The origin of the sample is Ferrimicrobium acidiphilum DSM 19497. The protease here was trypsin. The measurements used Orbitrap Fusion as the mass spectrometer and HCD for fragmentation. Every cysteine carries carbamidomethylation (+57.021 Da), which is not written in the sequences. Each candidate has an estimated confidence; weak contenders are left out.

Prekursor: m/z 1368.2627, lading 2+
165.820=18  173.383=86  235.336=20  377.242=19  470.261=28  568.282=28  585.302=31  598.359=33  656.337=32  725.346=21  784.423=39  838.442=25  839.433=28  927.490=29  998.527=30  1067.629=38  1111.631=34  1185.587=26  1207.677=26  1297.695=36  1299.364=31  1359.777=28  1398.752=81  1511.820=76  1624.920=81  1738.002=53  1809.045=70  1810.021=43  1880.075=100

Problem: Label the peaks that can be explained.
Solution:
m/z 470.261: y4
m/z 598.359: y5
m/z 784.423: y7
m/z 1297.695: y12
m/z 1398.752: y13
m/z 1511.820: y14
m/z 1624.920: y15
m/z 1738.002: y16
m/z 1809.045: y17
m/z 1880.075: y18
m/z 585.302: b6
m/z 656.337: b7
m/z 927.490: b10
m/z 998.527: b11
m/z 568.282: b6-NH3
m/z 838.442: b9-H2O
m/z 839.433: b9-NH3
m/z 1207.677: b13-NH3

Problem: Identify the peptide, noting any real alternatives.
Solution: SALQNAASIAALLLTTEALVADKPEPK
Estimated probability: 99%
Also possible: none in contention

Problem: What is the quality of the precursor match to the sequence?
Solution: theoretical_mz=1368.2631; error=-0.3 ppm.